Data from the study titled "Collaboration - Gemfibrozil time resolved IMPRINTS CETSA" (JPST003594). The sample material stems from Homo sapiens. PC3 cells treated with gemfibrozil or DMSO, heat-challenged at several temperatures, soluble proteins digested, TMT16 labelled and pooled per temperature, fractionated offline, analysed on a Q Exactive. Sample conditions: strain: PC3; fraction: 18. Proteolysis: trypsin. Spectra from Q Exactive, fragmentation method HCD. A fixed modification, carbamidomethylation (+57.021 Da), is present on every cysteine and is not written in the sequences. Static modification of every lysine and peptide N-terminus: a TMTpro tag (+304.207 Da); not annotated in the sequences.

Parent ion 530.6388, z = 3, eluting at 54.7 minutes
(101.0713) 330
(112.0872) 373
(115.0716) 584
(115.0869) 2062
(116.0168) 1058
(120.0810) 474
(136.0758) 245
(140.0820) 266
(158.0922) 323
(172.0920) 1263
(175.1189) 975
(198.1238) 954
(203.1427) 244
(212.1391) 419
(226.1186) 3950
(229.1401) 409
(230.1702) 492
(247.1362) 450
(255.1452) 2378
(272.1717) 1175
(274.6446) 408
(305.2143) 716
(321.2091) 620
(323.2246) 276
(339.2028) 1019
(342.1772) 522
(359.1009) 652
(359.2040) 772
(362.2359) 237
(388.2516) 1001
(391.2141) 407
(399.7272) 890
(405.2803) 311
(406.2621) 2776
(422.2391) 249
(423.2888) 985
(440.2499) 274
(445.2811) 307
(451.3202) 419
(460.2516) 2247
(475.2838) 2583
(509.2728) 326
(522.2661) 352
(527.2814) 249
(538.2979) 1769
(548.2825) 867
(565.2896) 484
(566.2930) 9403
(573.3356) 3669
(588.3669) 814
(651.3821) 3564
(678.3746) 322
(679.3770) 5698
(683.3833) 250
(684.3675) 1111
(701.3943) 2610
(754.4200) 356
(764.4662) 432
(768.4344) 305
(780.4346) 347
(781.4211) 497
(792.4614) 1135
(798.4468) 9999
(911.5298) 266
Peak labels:
  101.07 imm(Q)
  112.09 imm(R-NH3)
  158.09 y(1)-NH3
  175.12 y(1)
  198.12 internal-PQ-CO
  226.12 internal-PQ
  255.15 y(2)-NH3
  272.17 y(2)
  305.21 intact tag
  339.20 internal-LPQ
  342.18 y(3)-NH3
  359.20 y(3)
  391.21 y(7)-NH3^2
  399.73 y(7)^2
  406.26 b(1)
  440.25 internal-PQLT
  460.25 y(4)
  527.28 internal-PQLTS
  538.30 a(2)
  548.28 b(2)-H2O
  566.29 b(2)
  573.34 y(5)
  651.38 a(3)
  679.38 b(3)
  683.38 y(6)-H2O
  684.37 y(6)-NH3
  701.39 y(6)
  764.47 a(4)
  780.43 y(7)-H2O
  781.42 y(7)-NH3
  792.46 b(4)
  798.45 y(7)
  911.53 y(8)
Call: TCLLPQLTSPR, high
Elemental formula: C63[13C]7H121N17[15N]2O20S
Monoisotopic mass: 1588.8932 Da
Precursor error: +0.9 ppm
Intensity explained: 77%
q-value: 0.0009
From protein: Cullin-associated NEDD8-dissociated protein 1 (CAND1, Q86VP6)